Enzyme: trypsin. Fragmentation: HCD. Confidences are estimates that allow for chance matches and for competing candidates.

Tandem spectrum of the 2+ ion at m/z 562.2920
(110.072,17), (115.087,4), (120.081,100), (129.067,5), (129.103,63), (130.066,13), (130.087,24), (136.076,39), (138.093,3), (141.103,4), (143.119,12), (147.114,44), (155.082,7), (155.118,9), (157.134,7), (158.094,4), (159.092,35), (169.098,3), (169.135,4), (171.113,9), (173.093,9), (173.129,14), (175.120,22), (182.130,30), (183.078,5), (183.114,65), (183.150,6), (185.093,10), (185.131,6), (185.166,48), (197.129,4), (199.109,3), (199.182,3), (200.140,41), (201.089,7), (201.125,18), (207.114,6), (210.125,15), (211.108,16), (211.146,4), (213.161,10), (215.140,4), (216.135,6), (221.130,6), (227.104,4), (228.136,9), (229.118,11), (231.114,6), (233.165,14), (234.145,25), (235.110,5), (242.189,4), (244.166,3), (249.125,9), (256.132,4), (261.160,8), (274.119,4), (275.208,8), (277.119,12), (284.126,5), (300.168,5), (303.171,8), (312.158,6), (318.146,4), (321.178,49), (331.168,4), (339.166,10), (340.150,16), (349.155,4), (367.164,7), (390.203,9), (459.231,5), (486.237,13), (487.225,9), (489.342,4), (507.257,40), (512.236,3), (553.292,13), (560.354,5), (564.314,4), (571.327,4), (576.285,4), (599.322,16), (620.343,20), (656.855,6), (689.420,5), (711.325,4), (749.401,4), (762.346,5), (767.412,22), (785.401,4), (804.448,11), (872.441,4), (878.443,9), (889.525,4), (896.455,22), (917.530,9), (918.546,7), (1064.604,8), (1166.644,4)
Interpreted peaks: 120.081 = imm F; 129.103 = y1-H2O; 321.178 = y3; 147.114 = y1; 200.140 = a2; 507.257 = y4; 159.092 = imm W; 234.145 = y2; 130.087 = y1-NH3; 896.455 = y7; 767.412 = y6; 620.343 = y5; 201.125 = int. VE-CO; 599.322 = b5-H2O; 340.150 = b3-NH3; 211.108 = b2-NH3; 210.125 = b2-H2O; 233.165 = int. FL-CO; 553.292 = p-H2O 2+; 486.237 = b4-H2O; 277.119 = int. EF; 229.118 = int. VE; 339.166 = b3-H2O; 228.136 = b2; 249.125 = int. EF-CO; 390.203 = int. EFL; 878.443 = y7-H2O; 487.225 = b4-NH3; 303.171 = y3-H2O; 261.160 = int. FL; 216.135 = y2-H2O; 576.285 = int. EFLW; 785.401 = b6-H2O; 274.119 = int. WS; 872.441 = b7-H2O; 749.401 = y6-H2O
Sequence: QVEFLWSSK [99%]
Modified residues: none
Calculated mass: 1122.5710 Da
Explained intensity: 57%
Cleavages seen: 7 of 8
Precursor neutral mass: 1122.569 Da
Cleavage: one end was not made by the enzyme
Order taken from the database: Q1-V2